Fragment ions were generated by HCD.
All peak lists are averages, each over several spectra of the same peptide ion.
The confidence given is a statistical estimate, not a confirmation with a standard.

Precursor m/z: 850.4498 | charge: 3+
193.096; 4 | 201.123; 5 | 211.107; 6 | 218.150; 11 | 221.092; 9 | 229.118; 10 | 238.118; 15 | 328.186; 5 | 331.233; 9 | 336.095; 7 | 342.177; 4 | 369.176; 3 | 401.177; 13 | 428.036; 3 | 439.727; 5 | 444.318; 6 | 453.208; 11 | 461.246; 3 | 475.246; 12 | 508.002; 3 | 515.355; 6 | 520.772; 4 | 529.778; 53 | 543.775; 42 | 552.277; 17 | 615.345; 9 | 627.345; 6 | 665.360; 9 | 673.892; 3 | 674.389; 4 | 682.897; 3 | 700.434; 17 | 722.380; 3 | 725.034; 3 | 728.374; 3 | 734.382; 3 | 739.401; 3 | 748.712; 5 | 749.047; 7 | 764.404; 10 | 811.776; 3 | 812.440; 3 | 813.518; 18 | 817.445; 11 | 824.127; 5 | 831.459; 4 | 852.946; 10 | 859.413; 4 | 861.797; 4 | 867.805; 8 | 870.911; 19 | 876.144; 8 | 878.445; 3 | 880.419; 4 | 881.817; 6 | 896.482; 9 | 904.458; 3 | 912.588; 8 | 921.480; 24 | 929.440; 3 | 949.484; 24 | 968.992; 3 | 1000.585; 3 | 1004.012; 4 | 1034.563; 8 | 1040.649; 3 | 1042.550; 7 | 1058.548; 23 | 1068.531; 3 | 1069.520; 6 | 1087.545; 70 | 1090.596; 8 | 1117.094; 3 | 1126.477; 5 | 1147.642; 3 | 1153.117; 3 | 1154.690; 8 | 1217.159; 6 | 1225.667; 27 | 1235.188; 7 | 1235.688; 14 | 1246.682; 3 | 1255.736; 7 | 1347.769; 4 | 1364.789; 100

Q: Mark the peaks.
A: 201.123 = y2-NH3 | 218.150 = y2 | 331.233 = y3 | 342.177 = int(NQV) | 401.177 = b3 | 439.727 = b8^2 | 444.318 = y4 | 475.246 = b9^2 | 515.355 = y5 | 543.775 = b10^2 | 627.345 = b5 | 700.434 = y7 | 764.404 = b6 | 813.518 = y8 | 878.445 = b8 | 912.588 = y9 | 921.480 = a9 | 949.484 = b9 | 1040.649 = y10 | 1068.531 = b10-H2O | 1069.520 = b10-NH3 | 1154.690 = y11

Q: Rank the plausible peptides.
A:
1) REDLLHGGAHKT(ph)NQVLGQALLAK [99%]

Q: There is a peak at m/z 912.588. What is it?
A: m/z 912.588, ion y9, the last 9 residues (VLGQALLAK), charge 1+.

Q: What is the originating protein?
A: Tryptophan synthase beta chain (trpB, P0A879), residues 77 to 99.

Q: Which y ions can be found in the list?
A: y2, y3, y4, y5, y7, y8, y9, y10 and y11.

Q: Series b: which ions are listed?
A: b3, b5, b6, b8, b9 and b10.